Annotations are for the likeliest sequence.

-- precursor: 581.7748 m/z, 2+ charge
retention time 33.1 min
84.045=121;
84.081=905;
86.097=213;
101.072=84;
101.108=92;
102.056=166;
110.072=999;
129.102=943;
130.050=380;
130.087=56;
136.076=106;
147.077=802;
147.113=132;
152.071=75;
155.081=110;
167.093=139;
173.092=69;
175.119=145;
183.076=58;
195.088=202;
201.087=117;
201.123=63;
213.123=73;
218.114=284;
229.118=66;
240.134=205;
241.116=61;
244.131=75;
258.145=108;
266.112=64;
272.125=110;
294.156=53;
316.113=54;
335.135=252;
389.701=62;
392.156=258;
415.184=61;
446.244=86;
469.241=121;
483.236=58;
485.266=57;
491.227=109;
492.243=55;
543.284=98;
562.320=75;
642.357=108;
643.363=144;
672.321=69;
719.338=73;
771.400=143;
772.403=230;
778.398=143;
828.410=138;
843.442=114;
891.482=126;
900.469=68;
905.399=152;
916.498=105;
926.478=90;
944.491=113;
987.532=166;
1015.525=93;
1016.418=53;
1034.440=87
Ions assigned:
* 84.045 = imm. E-H2O
* 84.081 = imm. K-NH3
* 101.108 = a1+
* 102.056 = imm. E
* 110.072 = imm. H
* 136.076 = imm. Y
* 240.134 = b2-H2O+
* 241.116 = b2-NH3+
* 258.145 = b2+
* 316.113 = internal EGE
* 335.135 = y2+
* 392.156 = y3+
* 415.184 = internal EGEV
* 491.227 = y4+
* 543.284 = b5+
* 672.321 = b6+
* 719.338 = y6+
* 828.410 = b8+
* 905.399 = y8+
* 1034.440 = y9+
What it could be:
1. KEGEVEVGH(+15.99)Y | moderate, 65%
Neutral mass: 1161.535 Da

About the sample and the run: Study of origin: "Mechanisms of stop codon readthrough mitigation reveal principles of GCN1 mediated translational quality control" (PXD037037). Organisms in this study: Caenorhabditis elegans and Homo sapiens. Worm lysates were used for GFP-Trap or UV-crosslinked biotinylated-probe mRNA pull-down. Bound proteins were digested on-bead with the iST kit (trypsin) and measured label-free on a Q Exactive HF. Protein cleavage by trypsin. The fragmentation method was HCD, and the measurements were made on Q Exactive HF.